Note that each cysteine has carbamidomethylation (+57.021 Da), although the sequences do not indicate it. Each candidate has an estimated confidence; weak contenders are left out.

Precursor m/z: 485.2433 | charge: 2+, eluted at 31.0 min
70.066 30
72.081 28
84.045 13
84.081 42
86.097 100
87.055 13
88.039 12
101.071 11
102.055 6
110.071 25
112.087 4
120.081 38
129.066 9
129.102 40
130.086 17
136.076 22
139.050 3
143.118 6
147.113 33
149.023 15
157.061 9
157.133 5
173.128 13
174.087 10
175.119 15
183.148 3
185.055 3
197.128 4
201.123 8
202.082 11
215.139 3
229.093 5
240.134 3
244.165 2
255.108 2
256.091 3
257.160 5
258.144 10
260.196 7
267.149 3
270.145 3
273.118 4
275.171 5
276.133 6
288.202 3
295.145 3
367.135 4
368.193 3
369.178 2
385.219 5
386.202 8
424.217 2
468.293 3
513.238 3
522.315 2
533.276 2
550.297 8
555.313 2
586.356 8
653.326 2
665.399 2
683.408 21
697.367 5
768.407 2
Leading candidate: NSAFFQQK
Reliability: very strong
Modified residues: none; Formula: C44H64N12O13; Bond coverage: 5 of 7; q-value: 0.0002
Peaks accounted for: 84.05 immonium Q-NH3, 84.08 immonium K-NH3, 87.06 a1+, 101.07 immonium Q, 120.08 immonium F, 129.10 y1-H2O+, 130.09 y1-NH3+, 147.11 y1+, 174.09 a2+, 185.06 b2-NH3+, 202.08 b2+, 255.11 b3-H2O+, 256.09 b3-NH3+, 257.16 y2-H2O+, 258.14 y2-NH3+, 273.12 b3+, 275.17 y2+, 385.22 y3-H2O+, 386.20 y3-NH3+, 533.28 y4-NH3+, 550.30 y4+, 697.37 y5+, 768.41 y6+

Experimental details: The sample derives from Schistosoma mansoni. Sample conditions: material: male head; time: adult, 45 days after mouse infection; sex: male. Digestion enzyme: trypsin.